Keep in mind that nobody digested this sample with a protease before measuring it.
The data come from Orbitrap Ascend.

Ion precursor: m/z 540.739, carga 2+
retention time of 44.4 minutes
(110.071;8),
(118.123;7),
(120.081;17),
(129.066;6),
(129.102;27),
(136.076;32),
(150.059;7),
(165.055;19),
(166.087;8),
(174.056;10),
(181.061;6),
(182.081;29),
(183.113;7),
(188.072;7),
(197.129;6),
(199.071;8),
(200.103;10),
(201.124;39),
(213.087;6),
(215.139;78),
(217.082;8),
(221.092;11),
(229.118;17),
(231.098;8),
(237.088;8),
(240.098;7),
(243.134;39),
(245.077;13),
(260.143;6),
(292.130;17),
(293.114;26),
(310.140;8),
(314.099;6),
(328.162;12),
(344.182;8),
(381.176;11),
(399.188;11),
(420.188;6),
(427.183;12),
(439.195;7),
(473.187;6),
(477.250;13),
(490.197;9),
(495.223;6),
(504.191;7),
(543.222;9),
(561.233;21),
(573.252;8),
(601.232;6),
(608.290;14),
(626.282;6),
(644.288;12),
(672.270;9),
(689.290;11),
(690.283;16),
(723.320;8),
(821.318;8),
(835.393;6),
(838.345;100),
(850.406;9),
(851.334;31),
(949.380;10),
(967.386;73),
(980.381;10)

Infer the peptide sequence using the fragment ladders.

Precursor record: m/z 540.739 | charge 2+ | neutral mass 1079.463 Da.

Here is the y series, read from the C-terminus and starting from water plus a proton (19.018):
y1 150.059: +131.041 = M
y? 477.250: +327.191 = a gap (residues unknown)
y? 608.290: +131.040 = M
y? 723.320: +115.030 = D
y? 838.345: +115.025 = D
y? 967.386: +129.041 = E
From the last y ion up to MH+: 113.08 = L/I

b series, read from the N-terminus, beginning at a proton (1.007):
b2 243.134: +242.127 = possibly E + L/I, or K + N (order not shown)
b4 473.187: +230.053 = perhaps D + D

What the steps support is LEDDM<327.191>M; they leave the rest open. Any L could be I.

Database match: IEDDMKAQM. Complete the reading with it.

327.191: KAQ, 327.191 by calculation
The peptide's calculated mass is 1079.463 Da.

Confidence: 0.99
Peak labels: y1 150.059, a2 215.139, b2 243.134, b4 473.187, y4 477.250, int. DDMK 490.197, y5 608.290, y6 723.320, y7-NH3 821.318, y7 838.345, y8-H2O 949.380, y8 967.386